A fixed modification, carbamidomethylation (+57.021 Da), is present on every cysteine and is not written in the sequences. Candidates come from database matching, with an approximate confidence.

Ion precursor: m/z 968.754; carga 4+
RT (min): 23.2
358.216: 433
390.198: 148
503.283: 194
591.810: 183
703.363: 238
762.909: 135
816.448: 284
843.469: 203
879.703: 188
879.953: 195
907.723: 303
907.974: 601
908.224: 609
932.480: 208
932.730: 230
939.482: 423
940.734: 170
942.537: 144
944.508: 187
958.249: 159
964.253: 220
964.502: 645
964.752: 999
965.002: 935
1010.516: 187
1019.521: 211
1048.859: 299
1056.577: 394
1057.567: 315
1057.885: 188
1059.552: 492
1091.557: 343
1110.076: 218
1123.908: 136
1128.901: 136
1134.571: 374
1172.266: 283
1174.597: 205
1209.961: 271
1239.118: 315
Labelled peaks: 390.198 -> y3 | 503.283 -> y4 | 703.363 -> y6 | 816.448 -> y7 | 944.508 -> y8 | 591.810 -> y10++ | 1059.552 -> y19++ | 1110.076 -> y20++ | 1174.597 -> y21++ | 1239.118 -> y22++ | 939.482 -> y26+++ | 1010.516 -> y28+++ | 1048.859 -> y29+++ | 1091.557 -> y30+++ | 1134.571 -> y31+++ | 1172.266 -> y32+++ | 1209.961 -> y33+++ | 907.723 -> y33++++ | 358.216 -> b3 | 843.469 -> b7 | 942.537 -> b8 | 1056.577 -> b9 | 762.909 -> b14++ | 1019.521 -> b28+++ | 1123.908 -> b31+++ | 964.253 -> parent-H2O++++ | 964.502 -> parent-NH3++++ | 907.974 -> y33++++ iso1 | 908.224 -> y33++++ iso2 | 964.752 -> parent-NH3++++ iso1 | 965.002 -> parent-NH3++++ iso2
Sequences that fit:
1) LMLLEKDVNPGGKEETPGQRPAVTETHQLAELNEK: 0.99
Explained intensity: 86% | Bonds covered: 18 of 34 | Protein: Serine/arginine repetitive matrix protein 2 (SRRM2, Q9UQ35) | Protein positions: 96-130 | Taxon: Homo sapiens | Measured neutral mass: 3870.987 Da | Order taken from the database: L1-M2, P10-K13, P17-E25, T26-H27, A30-E31, N33-K35

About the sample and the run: Sample organism: Homo sapiens. Experimental condition: strain: HEK293T; material: cells; treatment: control immunoprecipitation. Digestion protease: trypsin. Note that fragmentation was by HCD.